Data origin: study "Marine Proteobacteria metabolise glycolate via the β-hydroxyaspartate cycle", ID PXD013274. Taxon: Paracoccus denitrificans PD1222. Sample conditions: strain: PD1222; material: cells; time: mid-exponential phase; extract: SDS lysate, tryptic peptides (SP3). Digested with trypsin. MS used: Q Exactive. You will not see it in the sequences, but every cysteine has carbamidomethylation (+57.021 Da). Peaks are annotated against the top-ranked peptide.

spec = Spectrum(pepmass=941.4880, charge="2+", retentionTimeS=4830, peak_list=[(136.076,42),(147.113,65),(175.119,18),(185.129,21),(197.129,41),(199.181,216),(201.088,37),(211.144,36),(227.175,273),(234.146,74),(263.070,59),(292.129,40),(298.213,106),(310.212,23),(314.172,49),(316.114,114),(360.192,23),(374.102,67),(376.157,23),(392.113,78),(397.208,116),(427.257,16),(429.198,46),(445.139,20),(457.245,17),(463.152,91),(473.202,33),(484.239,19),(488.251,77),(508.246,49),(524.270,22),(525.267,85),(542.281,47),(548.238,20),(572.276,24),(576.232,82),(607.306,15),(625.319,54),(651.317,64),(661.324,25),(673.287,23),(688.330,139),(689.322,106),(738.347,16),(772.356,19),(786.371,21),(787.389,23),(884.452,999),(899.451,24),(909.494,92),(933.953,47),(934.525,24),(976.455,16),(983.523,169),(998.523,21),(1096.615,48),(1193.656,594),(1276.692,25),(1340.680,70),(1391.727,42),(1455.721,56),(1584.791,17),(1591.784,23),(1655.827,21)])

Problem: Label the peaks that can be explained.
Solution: 884.452 is y7, 1193.656 is y10, 227.175 is b2, 199.181 is a2, 983.523 is y8, 688.330 is y5, 397.208 is y3, 316.114 is internal AED, 689.322 is b6, 298.213 is b3, 909.494 is precursor-64^2+, 463.152 is internal AEDM(+15.99), 525.267 is y4, 392.113 is internal EDM(+15.99), 488.251 is internal PVYQ, 234.146 is y2, 1340.680 is y11, 374.102 is internal EDM(+15.99)-18, 147.113 is y1, 651.317 is internal PVYQY, 263.070 is internal DM(+15.99), 1455.721 is y12, 625.319 is b6-64, 508.246 is y4-17, 314.172 is internal LAE, 1096.615 is y9, 542.281 is b5, 429.198 is internal LAED, 1391.727 is y12-64, 136.076 is Imm-Y, 197.129 is internal VP, 292.129 is internal YQ, 201.088 is internal AE, 211.144 is internal PL, 1276.692 is y11-64, 661.324 is a6, 899.451 is b8, 934.525 is b9-64, 360.192 is internal PVY, 310.212 is internal PLV, 787.389 is y6, 524.270 is b5-18, 185.129 is internal LA, 786.371 is b7, 998.523 is b9, 427.257 is b4, 738.347 is internal PVYQYS

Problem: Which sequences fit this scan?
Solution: ILAEDM(+15.99)PLVPVYQYSK
Match confidence: 0.99
Could also be: none found

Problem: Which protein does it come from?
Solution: Extracellular solute-binding protein, family 5 (Pden_1328, A1B1N9), residues 489 to 504; the same sequence is also encoded elsewhere (other genes: 1).

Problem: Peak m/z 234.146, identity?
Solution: m/z 234.146 is due to y2, that is, the last 2 residues (SK), charge 1+.